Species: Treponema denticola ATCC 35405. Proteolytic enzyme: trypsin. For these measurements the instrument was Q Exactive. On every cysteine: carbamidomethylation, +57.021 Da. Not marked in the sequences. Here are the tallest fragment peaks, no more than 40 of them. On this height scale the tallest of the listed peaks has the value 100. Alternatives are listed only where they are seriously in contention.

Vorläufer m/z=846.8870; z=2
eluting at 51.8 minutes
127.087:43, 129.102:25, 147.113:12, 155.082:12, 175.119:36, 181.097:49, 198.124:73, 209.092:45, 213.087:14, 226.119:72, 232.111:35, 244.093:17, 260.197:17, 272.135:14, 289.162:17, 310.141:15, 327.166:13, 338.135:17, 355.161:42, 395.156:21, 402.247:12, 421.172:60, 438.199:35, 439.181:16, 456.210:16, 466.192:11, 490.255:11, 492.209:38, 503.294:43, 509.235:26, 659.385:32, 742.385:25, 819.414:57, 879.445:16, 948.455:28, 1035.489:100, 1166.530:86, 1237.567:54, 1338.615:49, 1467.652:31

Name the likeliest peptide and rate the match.
(+26.02)-QAETAMSECGVTLNR (very likely, 90%)

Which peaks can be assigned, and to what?
1035.489  y9
1166.530  y10
198.124  a2
226.119  b2
819.414  y7
1237.567  y11
1338.615  y12
209.092  b2-NH3
127.087  a1
503.294  y4
355.161  b3
175.119  y1
438.199  b4-H2O
659.385  y6
1467.652  y13
948.455  y8
509.235  b5-H2O
338.135  b3-NH3
289.162  y2
439.181  b4-NH3
456.210  b4
272.135  y2-NH3
327.166  a3
155.082  b1
402.247  y3

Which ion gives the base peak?
That's y9 at m/z 1035.489, in other words the last 9 residues (SECGVTLNR), charge 1+.

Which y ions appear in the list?
y1, y2, y3, y4, y6, y7, y8, y9, y10, y11, y12 and y13.